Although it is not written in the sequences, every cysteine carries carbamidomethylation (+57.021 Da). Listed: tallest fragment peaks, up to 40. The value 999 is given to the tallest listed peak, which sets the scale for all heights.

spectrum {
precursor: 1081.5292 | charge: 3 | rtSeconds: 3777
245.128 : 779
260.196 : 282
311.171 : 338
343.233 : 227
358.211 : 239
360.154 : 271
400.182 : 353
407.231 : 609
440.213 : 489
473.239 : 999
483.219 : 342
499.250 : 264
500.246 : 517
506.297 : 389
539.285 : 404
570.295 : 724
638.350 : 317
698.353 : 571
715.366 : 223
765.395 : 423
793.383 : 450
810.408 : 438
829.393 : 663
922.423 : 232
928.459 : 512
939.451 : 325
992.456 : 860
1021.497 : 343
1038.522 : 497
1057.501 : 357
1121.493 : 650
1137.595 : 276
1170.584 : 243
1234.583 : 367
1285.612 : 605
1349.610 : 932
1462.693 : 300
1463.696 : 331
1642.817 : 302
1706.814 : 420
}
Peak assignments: 260.196: y_2, 407.231: y_3, 570.295: y_4, 698.353: y_5, 829.393: y_6, 992.456: y_7, 1121.493: y_8, 1234.583: y_9, 1349.610: y_10, 1462.693: y_11, 1706.814: y_13, 500.246: b_5, 810.408: b_8, 939.451: b_9, 1038.522: b_10, 1137.595: b_11, 343.233: y_3-CH4SO, 506.297: y_4-CH4SO, 765.395: y_6-CH4SO, 928.459: y_7-CH4SO, 1057.501: y_8-CH4SO, 1170.584: y_9-CH4SO, 1285.612: y_10-CH4SO, 1642.817: y_13-CH4SO, 483.219: b_5-NH3, 793.383: b_8-NH3, 922.423: b_9-NH3, 1021.497: b_10-NH3, 245.128: int(PF), 311.171: int(PNV), 358.211: int(PFI), 360.154: int(DPF), 400.182: int(GIND), 440.213: int(PNVE), 473.239: int(DPFI), 539.285: int(PNVEV), 638.350: int(PNVEVV), 715.366: int(PFIDLE), 1463.696: y_11 iso1
Proposed sequence: ASLNNPNVEVVGINDPFIDLEYMQYM(ox)LK
Confidence in the match: almost certain
Not ruled out: none
Molecular formula: C145H224N34O46S2
Calculated monoisotopic mass: 3241.5675 Da
Explained intensity: 99%
Source protein: Glyceraldehyde-3-phosphate dehydrogenase (Cthe_0137, A3DBP9)
Residues: 20-47
Protein's organism: Acetivibrio thermocellus
Precursor neutral mass: 3241.566 Da
Residues whose order the peaks leave open: A1-N5, P6-V8, G12-D15, P16-F17, L27-K28

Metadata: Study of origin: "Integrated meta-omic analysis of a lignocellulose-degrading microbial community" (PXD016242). The sample: organism: SEM1b microbial consortium (Ruminiclostridium thermocellum, Coprothermobacter proteolyticus, Methanothermobacter thermautotrophicus and others); material: cells from culture; medium: spruce cellulose medium; time: 13 h. Protease for the digest: trypsin. Instrument: Q Exactive, HCD.